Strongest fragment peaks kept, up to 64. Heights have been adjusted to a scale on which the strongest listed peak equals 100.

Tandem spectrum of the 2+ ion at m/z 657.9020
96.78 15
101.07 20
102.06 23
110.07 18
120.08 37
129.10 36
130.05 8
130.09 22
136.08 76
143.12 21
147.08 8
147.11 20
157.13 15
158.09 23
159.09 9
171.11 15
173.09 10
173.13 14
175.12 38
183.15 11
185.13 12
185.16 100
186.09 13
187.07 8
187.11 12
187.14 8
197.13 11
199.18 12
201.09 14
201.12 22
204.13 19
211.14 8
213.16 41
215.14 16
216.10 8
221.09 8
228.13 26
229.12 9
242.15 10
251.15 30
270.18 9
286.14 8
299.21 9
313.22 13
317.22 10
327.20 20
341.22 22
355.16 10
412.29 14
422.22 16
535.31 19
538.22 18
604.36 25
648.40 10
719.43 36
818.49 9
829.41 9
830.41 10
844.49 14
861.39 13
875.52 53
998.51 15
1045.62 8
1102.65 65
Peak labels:
- 147.11: y1
- 422.22: y4
- 535.31: y5
- 719.43: y7
- 818.49: y8
- 875.52: y9
- 1045.62: y11
- 1102.65: y12
- 213.16: b2
- 270.18: b3
- 327.20: b4
- 129.10: y1-H2O
- 130.09: y1-NH3
- 185.16: a2
- 299.21: a4
- 228.13: LGG internal
- 341.22: LGGL internal
Top hit: VLGGLGVAIISTSK
Reliability: almost certain, 99%
Other candidates: none close
Modifications: none | Chemical formula: C59H107N15O18 | Precursor error: -1.8 ppm | Matched intensity: 40% | Bond coverage: 9 of 13 | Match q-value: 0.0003 | Neutral mass: 1313.789 Da | Residues the ladder does not order: V1-L2, A8-I9, S11-S13

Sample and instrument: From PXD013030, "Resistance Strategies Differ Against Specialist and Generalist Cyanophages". Recorded for this sample: organism: Synechococcus; treatment: cyanophage infection. Peptides were produced with trypsin as the protease. For these measurements the instrument was Q Exactive and fragmentation was done by HCD.